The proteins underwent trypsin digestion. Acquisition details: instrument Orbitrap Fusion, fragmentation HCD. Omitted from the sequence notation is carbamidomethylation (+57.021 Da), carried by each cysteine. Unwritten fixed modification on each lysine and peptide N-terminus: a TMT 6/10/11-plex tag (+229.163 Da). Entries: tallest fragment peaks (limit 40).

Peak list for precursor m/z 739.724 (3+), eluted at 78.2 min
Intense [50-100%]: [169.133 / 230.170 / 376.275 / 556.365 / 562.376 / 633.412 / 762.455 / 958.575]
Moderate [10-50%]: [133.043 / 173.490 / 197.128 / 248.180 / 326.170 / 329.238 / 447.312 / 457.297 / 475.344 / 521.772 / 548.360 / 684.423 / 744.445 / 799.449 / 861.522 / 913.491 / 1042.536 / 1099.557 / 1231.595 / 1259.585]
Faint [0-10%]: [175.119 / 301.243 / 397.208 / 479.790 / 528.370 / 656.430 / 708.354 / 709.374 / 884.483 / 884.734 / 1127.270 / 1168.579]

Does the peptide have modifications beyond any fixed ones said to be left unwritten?
The answer is no.

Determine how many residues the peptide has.
Peptide length = 16 residues.

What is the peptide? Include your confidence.
VQVQDNEGCPVEASVK [0.99]

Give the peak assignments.
376.275,y1 +K
475.344,y2 +V
562.376,y3 +S
633.412,y4 +A
762.455,y5 +E
861.522,y6 +V
958.575,y7 +P
479.790,y7(2+)
329.238,b1 +V
457.297,b2 +Q
556.365,b3 +V
684.423,b4 +Q
799.449,b5 +D
913.491,b6 +N
1042.536,b7 +E
1099.557,b8 +G
1259.585,b9 +C
744.445,y5-H2O
301.243,a1
528.370,a3
656.430,a4
1231.595,a9
169.133,int(PV-CO)
197.128,int(PV)
326.170,int(PVE)
397.208,int(PVEA)
133.043,immonium C(cam)
230.170,intact tag

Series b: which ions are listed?
b1, b2, b3, b4, b5, b6, b7, b8 and b9.